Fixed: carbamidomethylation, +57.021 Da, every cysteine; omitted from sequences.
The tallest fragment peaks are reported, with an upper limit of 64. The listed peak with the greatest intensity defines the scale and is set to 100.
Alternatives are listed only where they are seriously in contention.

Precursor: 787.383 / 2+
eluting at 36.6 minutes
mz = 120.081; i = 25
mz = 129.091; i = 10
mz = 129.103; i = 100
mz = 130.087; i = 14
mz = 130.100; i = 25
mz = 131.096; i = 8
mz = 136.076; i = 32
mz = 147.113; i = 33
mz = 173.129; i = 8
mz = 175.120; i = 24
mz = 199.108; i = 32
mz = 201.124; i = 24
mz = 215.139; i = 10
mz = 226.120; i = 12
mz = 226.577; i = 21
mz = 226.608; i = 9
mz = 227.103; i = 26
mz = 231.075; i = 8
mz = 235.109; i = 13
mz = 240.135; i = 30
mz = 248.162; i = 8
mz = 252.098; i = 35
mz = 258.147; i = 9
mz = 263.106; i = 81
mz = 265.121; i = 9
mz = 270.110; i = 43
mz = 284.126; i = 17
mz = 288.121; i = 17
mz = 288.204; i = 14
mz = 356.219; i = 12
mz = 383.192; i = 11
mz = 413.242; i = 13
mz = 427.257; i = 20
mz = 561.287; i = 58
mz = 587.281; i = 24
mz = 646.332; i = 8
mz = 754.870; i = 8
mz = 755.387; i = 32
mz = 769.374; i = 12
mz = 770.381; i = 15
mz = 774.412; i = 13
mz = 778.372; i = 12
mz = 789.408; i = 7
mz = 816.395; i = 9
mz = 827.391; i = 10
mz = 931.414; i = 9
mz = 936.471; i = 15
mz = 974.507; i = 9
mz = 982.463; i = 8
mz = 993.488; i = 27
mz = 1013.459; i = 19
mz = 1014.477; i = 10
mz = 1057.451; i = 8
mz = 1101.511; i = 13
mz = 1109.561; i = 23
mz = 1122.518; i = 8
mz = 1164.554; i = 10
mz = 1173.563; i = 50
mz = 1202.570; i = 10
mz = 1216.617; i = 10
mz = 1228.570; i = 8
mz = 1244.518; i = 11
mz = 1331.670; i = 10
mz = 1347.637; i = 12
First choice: PEGPAEGFIDPSTEK - 0.99
Calculated mass: 1572.7308 Da
Share of listed intensity explained: 35%
Bond coverage: 8 of 14
Neutral mass: 1572.751 Da
Stretches of unproven order: P1-E2, P4-A5, I9-D10, P11-E14
Identified fragments: imm F = 120.081; y1-H2O = 129.103; y1-NH3 = 130.087; y1 = 147.113; a2 = 199.108; GPA internal = 226.120; b2 = 227.103; y2-H2O = 258.147; b3 = 284.126; y5 = 561.287; precursor-H2O²⁺ = 778.372; y7 = 789.408; y8 = 936.471; y9 = 993.488; b10 = 1013.459; y10 = 1122.518; y13 = 1347.637

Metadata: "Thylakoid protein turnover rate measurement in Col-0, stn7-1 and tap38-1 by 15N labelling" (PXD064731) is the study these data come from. Sampled organism(s): Arabidopsis thaliana. Proteins were cut into peptides with trypsin. Setup: Orbitrap Exploris 240, HCD.